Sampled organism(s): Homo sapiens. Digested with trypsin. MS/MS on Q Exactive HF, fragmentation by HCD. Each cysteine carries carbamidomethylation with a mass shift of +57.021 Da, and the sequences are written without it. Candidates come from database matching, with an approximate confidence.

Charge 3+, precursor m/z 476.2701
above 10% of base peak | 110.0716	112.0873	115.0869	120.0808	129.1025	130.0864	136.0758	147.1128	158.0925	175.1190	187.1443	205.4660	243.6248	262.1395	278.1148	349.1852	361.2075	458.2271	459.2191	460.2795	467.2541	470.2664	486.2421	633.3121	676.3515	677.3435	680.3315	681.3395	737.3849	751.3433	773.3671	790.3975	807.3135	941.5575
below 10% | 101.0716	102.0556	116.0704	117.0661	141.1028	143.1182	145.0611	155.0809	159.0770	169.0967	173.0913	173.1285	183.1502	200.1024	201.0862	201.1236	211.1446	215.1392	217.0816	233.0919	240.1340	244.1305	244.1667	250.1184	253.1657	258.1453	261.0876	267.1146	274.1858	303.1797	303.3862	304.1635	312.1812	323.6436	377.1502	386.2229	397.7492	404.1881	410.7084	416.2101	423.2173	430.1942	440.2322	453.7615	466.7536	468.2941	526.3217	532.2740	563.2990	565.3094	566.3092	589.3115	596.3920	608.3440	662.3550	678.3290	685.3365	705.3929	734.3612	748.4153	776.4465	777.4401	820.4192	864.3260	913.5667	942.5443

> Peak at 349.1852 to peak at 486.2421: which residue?
The two peaks differ by 137.0569; this matches histidine (H), residue mass 137.0589.

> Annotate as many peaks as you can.
175.12 is y1, 349.19 is y3, 486.24 is y4, 243.62 is y4++, 633.31 is y5, 734.36 is y6, 416.21 is y7++, 596.39 is b5, 397.75 is b7++, 941.56 is b8, 158.09 is y1-NH3, 458.23 is y8-NH3++, 913.57 is a8, 470.27 is p-H2O+++, 681.34 is internal PTPTFH, 110.07 is imm H, 112.09 is imm R-NH3, 120.08 is imm F

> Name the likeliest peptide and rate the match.
LKRPTPTFHSSR (very high, 99%)

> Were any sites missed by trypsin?
1, located after K2.